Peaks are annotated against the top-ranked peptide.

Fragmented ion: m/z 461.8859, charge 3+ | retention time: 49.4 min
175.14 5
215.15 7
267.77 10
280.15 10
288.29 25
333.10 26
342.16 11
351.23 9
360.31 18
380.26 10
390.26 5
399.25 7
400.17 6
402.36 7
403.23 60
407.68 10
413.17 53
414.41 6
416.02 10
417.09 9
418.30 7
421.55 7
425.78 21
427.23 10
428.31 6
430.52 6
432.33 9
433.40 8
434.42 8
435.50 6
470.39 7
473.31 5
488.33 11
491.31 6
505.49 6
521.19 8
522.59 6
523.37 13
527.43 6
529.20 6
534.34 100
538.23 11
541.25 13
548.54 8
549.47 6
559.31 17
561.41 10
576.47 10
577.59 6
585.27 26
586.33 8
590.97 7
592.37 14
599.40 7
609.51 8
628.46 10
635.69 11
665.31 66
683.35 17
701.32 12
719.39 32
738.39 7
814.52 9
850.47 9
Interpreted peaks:
- 175.14: y1
- 288.29: y2
- 403.23: y3
- 534.34: y4
- 267.77: y4²⁺
- 665.31: y5
- 413.17: y6²⁺
- 585.27: y10²⁺
- 635.69: y11²⁺
- 215.15: b2
- 488.33: b5
- 559.31: b6
- 280.15: b6²⁺
- 719.39: b7
- 360.31: b7²⁺
- 850.47: b8
- 425.78: b8²⁺
- 491.31: b9²⁺
- 576.47: y10-H2O²⁺
- 399.25: b4-H2O
- 470.39: b5-H2O
- 351.23: b7-H2O²⁺
Interpretation: ITTTAAC[+57.0215]MMDLR
P(correct): 0.99
Calculated mass: 1382.6356 Da | Explained intensity: 58% | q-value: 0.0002 | Precursor neutral mass: 1382.636 Da | Order not shown by the fragments: T3-A5

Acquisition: Proteins were cut into peptides with trypsin. Fragment m/z values are accurate only to about 0.5.